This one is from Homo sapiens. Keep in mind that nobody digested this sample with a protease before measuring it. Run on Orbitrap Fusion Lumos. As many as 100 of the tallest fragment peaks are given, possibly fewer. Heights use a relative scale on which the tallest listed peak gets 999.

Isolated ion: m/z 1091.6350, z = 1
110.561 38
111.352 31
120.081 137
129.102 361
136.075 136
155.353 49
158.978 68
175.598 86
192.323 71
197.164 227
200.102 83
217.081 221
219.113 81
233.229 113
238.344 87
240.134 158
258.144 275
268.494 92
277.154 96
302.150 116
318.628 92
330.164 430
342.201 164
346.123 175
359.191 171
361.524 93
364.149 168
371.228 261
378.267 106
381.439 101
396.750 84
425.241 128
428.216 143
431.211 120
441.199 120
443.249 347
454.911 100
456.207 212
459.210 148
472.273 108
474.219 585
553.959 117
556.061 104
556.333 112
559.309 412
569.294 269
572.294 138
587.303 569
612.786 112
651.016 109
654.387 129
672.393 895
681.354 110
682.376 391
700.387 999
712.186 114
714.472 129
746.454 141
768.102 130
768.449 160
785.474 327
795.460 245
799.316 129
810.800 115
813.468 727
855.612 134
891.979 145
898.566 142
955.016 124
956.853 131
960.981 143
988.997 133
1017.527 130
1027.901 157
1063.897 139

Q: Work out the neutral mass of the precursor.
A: The neutral mass is 1090.628 Da, from (m/z − 1.00728) × 1.

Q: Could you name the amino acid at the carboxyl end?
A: It is phenylalanine (F).

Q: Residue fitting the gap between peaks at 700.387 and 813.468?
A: A gap of 113.081 fits leucine or isoleucine (L/I), residue mass 113.084.

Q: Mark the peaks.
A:
258.14 → b(2) +KE
359.19 → b(3) +T
474.22 → b(4) +D
587.30 → b(5) +L
700.39 → b(6) +L
813.47 → b(7) +I
456.21 → b(4)-H2O
569.29 → b(5)-H2O
682.38 → b(6)-H2O
795.46 → b(7)-H2O
559.31 → a(5)
672.39 → a(6)
785.47 → a(7)
330.16 → int. TDL
342.20 → int. DLL
346.12 → int. ETD
443.25 → int. TDLL
459.21 → int. ETDL
120.08 → F immonium

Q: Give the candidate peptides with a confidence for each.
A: KETDLLILF
Confidence: high

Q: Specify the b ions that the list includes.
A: b2, b3, b4, b5, b6 and b7.